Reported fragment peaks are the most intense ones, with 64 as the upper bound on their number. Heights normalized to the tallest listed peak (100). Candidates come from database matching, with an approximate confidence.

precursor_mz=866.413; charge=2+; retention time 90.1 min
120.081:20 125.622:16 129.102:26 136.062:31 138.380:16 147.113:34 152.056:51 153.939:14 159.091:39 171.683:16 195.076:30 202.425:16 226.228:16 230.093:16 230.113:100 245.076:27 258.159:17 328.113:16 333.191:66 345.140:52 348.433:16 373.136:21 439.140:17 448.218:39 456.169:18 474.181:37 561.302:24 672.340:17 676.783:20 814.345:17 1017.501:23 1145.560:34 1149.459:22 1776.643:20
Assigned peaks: 147.113 -> y1 | 333.191 -> y2 | 448.218 -> y3 | 561.302 -> y4 | 1017.501 -> y8 | 1145.560 -> y9 | 230.113 -> b2 | 345.140 -> b3 | 474.181 -> b4 | 129.102 -> y1-H2O | 672.340 -> y5-NH3 | 328.113 -> b3-NH3 | 456.169 -> b4-H2O | 245.076 -> internal DE | 373.136 -> internal QDE | 159.091 -> immonium W
Top candidate: TQDEIQEAQQIDWK (99%)
Intensity explained: 61% | Cleavages seen: 9 of 13 | From protein: Cytochrome b-c1 complex subunit Rieske, mitochondrial (AFUA_5G10610, Q4WV31) | Protein positions: 204-217

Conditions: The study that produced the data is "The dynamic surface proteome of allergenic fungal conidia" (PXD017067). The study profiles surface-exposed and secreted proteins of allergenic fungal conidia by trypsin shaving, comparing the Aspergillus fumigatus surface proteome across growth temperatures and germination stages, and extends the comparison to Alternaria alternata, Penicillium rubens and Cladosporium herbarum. The enzyme used for digestion was trypsin. Source instrument: Q Exactive.